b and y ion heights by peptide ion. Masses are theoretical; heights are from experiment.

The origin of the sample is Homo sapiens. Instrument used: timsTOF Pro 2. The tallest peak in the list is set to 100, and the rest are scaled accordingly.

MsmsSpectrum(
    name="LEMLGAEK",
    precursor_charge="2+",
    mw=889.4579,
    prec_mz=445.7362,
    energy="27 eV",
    peaks=[
    (517.298,100,"y_5"),
    (648.339,64,"y_6"),
    (777.381,45,"y_7"),
    (404.214,36,"y_4"),
    (243.134,35,"b_2"),
    (276.155,29,"y_2"),
    (374.174,21,"b_3"),
    (744.360,8,"b_7"),
    (347.193,7,"y_3")
]
)

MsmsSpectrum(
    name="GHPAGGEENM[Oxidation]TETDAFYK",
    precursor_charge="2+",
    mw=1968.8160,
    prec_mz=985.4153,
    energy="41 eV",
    peaks=[
    (457.245,100,"y_3"),
    (528.282,100,"y_4"),
    (363.178,83,"b_4"),
    (477.220,72,"b_6"),
    (420.199,64,"b_5"),
    (643.309,45,"y_5"),
    (606.263,21,"b_7")
]
)

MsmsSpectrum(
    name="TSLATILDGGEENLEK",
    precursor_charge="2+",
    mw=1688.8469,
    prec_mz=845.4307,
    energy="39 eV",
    peaks=[
    (990.437,100,"y_9"),
    (373.208,97,"b_4"),
    (587.340,57,"b_6"),
    (474.256,47,"b_5"),
    (875.411,44,"y_8"),
    (872.472,43,"b_9"),
    (1103.521,41,"y_10"),
    (632.325,40,"y_5"),
    (276.155,35,"y_2"),
    (302.171,22,"b_3"),
    (700.424,21,"b_7"),
    (1216.606,20,"y_11"),
    (818.389,19,"y_7"),
    (815.451,18,"b_8"),
    (389.239,14,"y_3"),
    (1317.653,14,"y_12"),
    (761.368,14,"y_6"),
    (503.282,7,"y_4")
]
)

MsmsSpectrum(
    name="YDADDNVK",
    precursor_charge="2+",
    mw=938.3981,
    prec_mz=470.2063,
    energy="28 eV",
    peaks=[
    (661.315,100,"y_6"),
    (279.098,82,"b_2"),
    (246.181,64,"y_2"),
    (360.224,61,"y_3"),
    (776.342,47,"y_7"),
    (475.251,41,"y_4"),
    (590.278,10,"y_5")
]
)

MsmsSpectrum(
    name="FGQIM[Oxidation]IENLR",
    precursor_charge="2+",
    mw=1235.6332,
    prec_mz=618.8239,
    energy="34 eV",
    peaks=[
    (791.408,100,"y_6"),
    (402.246,96,"y_3"),
    (644.373,92,"y_5"),
    (288.203,64,"y_2"),
    (531.289,60,"y_4"),
    (333.156,57,"b_3"),
    (446.240,47,"b_4"),
    (904.492,21,"y_7")
]
)

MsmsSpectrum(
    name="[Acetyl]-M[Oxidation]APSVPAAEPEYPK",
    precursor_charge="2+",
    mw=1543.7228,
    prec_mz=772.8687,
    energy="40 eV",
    peaks=[
    (633.324,100,"y_5"),
    (1001.494,100,"y_9"),
    (445.175,82,"b_4"),
    (244.166,70,"y_2"),
    (358.143,63,"b_3"),
    (641.296,54,"b_6"),
    (261.090,51,"b_2"),
    (544.244,51,"b_5"),
    (833.404,43,"y_7"),
    (904.441,33,"y_8"),
    (762.367,30,"y_6"),
    (407.229,27,"y_3"),
    (1100.562,27,"y_10")
]
)

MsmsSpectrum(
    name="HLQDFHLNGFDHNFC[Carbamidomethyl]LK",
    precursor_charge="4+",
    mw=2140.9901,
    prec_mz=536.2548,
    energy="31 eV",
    peaks=[
    (260.197,100,"y_2"),
    (681.339,98,"y_5"),
    (751.354,86,"y_12++"),
    (494.236,68,"b_4"),
    (641.304,60,"b_5"),
    (420.228,55,"y_3"),
    (467.216,50,"y_7++"),
    (946.431,35,"y_15++"),
    (891.447,27,"b_7"),
    (567.296,26,"y_4"),
    (778.363,25,"b_6"),
    (251.150,12,"b_2"),
    (605.294,12,"b_10++")
]
)